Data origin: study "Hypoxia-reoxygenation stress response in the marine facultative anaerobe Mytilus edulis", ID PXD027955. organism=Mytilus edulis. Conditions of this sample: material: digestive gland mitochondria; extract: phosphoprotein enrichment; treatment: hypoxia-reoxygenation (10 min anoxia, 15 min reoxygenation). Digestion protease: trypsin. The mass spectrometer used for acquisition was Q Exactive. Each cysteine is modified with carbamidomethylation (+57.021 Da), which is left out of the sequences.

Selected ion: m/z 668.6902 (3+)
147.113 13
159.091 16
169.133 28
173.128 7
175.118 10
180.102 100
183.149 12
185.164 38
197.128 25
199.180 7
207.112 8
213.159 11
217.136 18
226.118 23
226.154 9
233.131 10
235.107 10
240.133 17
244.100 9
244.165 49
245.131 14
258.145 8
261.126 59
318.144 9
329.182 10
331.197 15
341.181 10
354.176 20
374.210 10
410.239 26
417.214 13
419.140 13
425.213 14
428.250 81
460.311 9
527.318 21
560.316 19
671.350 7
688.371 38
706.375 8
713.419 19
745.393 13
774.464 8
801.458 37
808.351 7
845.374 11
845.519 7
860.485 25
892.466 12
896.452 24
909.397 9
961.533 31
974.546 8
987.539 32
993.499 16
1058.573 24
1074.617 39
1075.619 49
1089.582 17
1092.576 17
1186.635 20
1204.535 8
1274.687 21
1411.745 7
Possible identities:
1. LVSSEDVGKDEASVQSLLK, high
Mods: none | Elemental formula: C85H146N22O33 | Theoretical neutral mass: 2003.0423 Da | Error: +3.2 ppm | From protein: Spectrin beta chain (MEDL_33066, A0A8S3SNE2) | Observed mass: 2003.049 Da | Stretches of unproven order: L1-V2, S3-V7, G8-K9, S13-Q15, S16-L18
Peaks accounted for: 147.11 (y1), 185.16 (a2), 213.16 (b2), 460.31 (y4), 774.46 (y7), 845.52 (y8), 896.45 (y17^2), 974.55 (y9), 1089.58 (y10), 1274.69 (y12)
Probable co-eluting peptide: IM[Oxidation]LTFSVVPSPK, charge 2, m/z 667.87; its peaks: 244.17 (y2), 261.13 (b2), 331.20 (y3), 374.21 (b3), 428.25 (y4), 527.32 (y5), 713.42 (y7), 860.49 (y8), 961.53 (y9), 1074.62 (y10)